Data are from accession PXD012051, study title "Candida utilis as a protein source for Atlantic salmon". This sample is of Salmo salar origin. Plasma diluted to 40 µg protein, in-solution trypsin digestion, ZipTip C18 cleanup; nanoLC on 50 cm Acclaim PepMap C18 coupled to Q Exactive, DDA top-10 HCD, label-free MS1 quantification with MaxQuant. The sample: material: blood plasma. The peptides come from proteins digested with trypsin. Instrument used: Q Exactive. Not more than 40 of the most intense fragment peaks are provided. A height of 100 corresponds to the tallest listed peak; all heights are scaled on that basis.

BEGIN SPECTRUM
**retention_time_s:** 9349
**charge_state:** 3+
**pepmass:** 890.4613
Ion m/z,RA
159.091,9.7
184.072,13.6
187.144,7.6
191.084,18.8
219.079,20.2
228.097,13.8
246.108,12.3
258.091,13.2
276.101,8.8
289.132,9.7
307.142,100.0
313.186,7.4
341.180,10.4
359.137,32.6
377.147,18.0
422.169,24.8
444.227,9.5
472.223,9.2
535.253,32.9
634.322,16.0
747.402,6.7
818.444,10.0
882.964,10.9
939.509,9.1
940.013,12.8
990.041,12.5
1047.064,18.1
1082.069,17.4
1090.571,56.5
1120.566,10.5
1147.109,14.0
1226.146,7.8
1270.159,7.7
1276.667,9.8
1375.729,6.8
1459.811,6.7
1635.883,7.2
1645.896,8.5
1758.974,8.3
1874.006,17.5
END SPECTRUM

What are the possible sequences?
MSGTISNTLEFLVRPFEIVLDC(cam)K
P(correct): 99%
Could also be: none in contention

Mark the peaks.
a2 = 191.08, b2 = 219.08, internal SGT-H2O = 228.10, internal SGT = 246.11, b3-H2O = 258.09, b3 = 276.10, y2-H2O = 289.13, y2 = 307.14, b4-H2O = 359.14, b4 = 377.15, y3 = 422.17, b5-H2O = 472.22, y4 = 535.25, y5 = 634.32, y6 = 747.40, y13++ = 818.44, y14++ = 882.96, y15++ = 939.51, y15++ iso1 = 940.01, y16++ = 990.04, y17++ = 1047.06, y18-NH3++ = 1082.07, y18++ = 1090.57, y9 = 1120.57, y19++ = 1147.11, y21++ = 1226.15, y10 = 1276.67, y11 = 1375.73, y13 = 1635.88